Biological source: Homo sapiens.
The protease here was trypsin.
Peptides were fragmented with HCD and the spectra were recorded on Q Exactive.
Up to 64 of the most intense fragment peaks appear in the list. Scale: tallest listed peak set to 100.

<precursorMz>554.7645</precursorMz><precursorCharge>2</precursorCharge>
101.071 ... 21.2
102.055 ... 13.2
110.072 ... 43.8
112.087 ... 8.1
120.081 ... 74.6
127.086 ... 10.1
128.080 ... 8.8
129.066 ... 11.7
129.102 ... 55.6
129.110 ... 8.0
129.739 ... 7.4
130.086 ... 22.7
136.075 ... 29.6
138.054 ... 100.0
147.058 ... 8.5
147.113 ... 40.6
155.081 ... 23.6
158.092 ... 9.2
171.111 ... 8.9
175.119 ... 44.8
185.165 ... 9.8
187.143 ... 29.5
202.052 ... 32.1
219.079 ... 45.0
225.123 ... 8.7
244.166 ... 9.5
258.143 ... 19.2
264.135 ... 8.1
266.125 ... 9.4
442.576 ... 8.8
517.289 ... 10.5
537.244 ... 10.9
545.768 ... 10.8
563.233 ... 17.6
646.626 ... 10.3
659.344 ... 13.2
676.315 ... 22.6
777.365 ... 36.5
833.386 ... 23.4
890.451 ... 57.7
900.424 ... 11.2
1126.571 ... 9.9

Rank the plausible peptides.
AM[+15.9949]LTLNNC[+57.0215]R (99%)

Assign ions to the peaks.
- 175.119: y(1)
- 563.233: y(4)
- 676.315: y(5)
- 777.365: y(6)
- 890.451: y(7)
- 219.079: b(2)
- 158.092: y(1)-NH3
- 155.081: b(2)-CH4SO
- 112.087: imm(R-NH3)

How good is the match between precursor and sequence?
Since the calculated m/z is 554.7655, the error works out to -1.8 ppm.

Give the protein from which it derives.
Fanconi anemia group D2 protein (FANCD2, Q9BXW9), residues 1373 to 1381.

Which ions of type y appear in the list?
y1, y4, y5, y6 and y7.

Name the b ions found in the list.
b2.